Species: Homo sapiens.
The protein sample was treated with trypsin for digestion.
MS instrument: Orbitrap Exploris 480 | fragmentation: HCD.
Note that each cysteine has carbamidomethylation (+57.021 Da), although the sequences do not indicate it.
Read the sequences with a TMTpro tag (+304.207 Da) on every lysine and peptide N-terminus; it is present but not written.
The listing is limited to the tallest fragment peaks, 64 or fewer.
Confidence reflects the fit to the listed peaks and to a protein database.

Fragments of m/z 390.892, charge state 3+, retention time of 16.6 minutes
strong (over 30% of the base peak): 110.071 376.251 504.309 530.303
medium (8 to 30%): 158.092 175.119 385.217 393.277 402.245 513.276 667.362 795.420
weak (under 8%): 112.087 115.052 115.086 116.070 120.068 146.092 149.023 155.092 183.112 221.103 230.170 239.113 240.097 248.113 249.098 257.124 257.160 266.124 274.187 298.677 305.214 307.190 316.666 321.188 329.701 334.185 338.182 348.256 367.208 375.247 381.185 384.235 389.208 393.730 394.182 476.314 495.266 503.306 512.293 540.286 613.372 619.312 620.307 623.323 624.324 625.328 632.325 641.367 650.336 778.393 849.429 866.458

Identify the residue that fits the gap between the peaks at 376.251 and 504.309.
Gap of 128.058 observed, consistent with residue mass 128.059 for glutamine (Q).

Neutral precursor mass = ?
1169.654 Da, the result of (m/z minus 1.00728) times 3.

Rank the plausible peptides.
* AQHQQVR (99%)

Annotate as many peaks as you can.
imm(H) = 110.071, y4 = 530.303, b2 = 504.309, b1 = 376.251, y1 = 175.119, y5 = 667.362, y3 = 402.245, y4-NH3 = 513.276, b4++ = 385.217, y6 = 795.420, y1-NH3 = 158.092, whole tag = 305.214, a1 = 348.256, a2 = 476.314, y5++ = 334.185, y2 = 274.187, y6-NH3 = 778.393, y4-H2O = 512.293, b3 = 641.367, y2-NH3 = 257.160, b3++ = 321.188, internal QH = 266.124, internal QQ = 257.124, imm(R-NH3) = 112.087, y5-NH3 = 650.336, y3-H2O = 384.235, a3 = 613.372, internal QHQ = 394.182

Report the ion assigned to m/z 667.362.
The annotation at m/z 667.362 is y5, which stands for the last 5 residues (HQQVR), charge 1+.

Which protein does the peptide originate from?
Small ribosomal subunit protein eS1 (RPS3A, P61247), residues 156 to 162.

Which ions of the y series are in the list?
y1, y2, y3, y4, y5 and y6.